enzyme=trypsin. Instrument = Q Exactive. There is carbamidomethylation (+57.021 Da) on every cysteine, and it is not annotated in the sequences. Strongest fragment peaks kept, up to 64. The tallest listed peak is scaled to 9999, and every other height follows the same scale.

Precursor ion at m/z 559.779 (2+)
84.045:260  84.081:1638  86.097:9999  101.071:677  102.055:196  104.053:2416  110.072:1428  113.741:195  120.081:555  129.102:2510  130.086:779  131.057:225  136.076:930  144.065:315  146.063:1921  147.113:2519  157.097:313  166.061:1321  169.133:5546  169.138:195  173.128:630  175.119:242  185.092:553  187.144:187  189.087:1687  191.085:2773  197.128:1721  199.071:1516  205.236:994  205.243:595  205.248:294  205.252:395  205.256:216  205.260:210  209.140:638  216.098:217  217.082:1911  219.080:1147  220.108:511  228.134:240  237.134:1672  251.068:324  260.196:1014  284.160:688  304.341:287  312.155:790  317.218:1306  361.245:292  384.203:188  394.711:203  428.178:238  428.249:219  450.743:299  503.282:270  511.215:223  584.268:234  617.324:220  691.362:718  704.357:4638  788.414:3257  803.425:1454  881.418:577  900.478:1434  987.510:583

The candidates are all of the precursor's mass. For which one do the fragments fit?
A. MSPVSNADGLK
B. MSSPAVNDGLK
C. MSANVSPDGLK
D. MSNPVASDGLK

Candidate A. b and y ions with a match: 11 for A, 7 for B, 7 for C and 7 for D.

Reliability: 0.99
Interpreted peaks: 147.113 y1, 260.196 y2, 317.218 y3, 503.282 y5, 617.324 y6, 704.357 y7, 803.425 y8, 900.478 y9, 450.743 y9 2+, 987.510 y10, 219.080 b2, 129.102 y1-H2O, 130.086 y1-NH3, 191.085 a2, 157.097 internal SP-CO, 169.133 internal PV-CO, 185.092 internal SP, 197.128 internal PV, 284.160 internal SPV, 584.268 internal PVSNAD, 84.081 immonium K-NH3, 86.097 immonium L/I, 104.053 immonium M